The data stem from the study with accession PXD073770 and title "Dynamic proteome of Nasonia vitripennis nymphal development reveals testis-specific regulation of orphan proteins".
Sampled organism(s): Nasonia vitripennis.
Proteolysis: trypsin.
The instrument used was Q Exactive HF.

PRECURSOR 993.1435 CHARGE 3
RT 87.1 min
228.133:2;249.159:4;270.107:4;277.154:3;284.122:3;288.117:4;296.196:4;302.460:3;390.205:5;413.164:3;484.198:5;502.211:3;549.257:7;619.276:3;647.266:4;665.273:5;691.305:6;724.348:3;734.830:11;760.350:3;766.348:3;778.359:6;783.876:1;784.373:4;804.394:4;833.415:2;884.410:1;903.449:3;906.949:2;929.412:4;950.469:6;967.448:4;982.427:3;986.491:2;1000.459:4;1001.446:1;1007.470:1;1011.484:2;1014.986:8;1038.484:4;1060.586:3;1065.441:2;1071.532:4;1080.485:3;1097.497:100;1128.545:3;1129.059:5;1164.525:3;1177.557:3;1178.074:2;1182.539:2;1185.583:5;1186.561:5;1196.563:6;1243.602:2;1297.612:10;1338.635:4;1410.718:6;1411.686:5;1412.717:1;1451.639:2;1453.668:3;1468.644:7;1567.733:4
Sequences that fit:
  ETAEAYLGM[Oxidation]TVTNAVITVPAYFNDSQR 99%
PTMs: oxidation on M9
Monoisotopic mass: 2976.4175 Da
Bonds covered: 16 of 26
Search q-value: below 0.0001
From protein: Heat shock 70 kDa protein cognate 4 (100114493, A0A7M6UWG2)
Location: 129-155
Protein's organism: Nasonia vitripennis
Residues the ladder does not order: E1-A3, E4-A5, G8-M9, T10-V11, T12-A14, N23-D24, S25-R27
Peak assignments: 249.16: int(YL-CO), 277.15: int(YL), 284.12: b3-H2O, 390.21: y3, 413.16: b4-H2O, 484.20: b5-H2O, 502.21: b5, 549.26: y9++, 619.28: y5, 647.27: b6-H2O, 665.27: b6, 760.35: b7-H2O, 766.35: y6, 778.36: b7, 929.41: y7, 982.43: b9, 1000.46: y8, 1065.44: b10-H2O, 1080.49: y9-NH3, 1097.50: y9, 1164.53: b11-H2O, 1182.54: b11, 1196.56: y10, 1297.61: y11, 1338.64: y24++, 1410.72: y12, 1451.64: b14-NH3, 1468.64: b14, 1567.73: b15